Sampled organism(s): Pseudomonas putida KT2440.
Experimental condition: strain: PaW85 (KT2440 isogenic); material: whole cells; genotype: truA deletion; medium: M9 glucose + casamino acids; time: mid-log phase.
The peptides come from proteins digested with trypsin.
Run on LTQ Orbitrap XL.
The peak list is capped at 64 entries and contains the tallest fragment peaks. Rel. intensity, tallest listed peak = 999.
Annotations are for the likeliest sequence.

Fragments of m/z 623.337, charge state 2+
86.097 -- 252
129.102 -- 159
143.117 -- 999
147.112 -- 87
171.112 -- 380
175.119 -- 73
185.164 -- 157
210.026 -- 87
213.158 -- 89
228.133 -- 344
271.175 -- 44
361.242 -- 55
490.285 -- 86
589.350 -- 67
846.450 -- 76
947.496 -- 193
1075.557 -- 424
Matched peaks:
  147.11 y_1 +K
  361.24 y_3 +TL
  490.29 y_4 +E
  589.35 y_5 +V
  846.45 y_7 +EQ
  947.50 y_8 +T
  1075.56 y_10 +GA
  171.11 b_2 +AV
  228.13 b_3 +G
  129.10 y_1-H2O
  143.12 a_2
  86.10 imm(L/I)
Candidate: AVGATEQVETLK
How sure: 99%
Lower-ranked matches: nothing close
Formula: C53H92N14O20; Share of listed intensity explained: 87%; Cleavages seen: 8 of 11; From protein: Lipoprotein (PP_4199, Q88F99); Residues: 40-51; Species: Pseudomonas putida; Precursor neutral mass: 1244.659 Da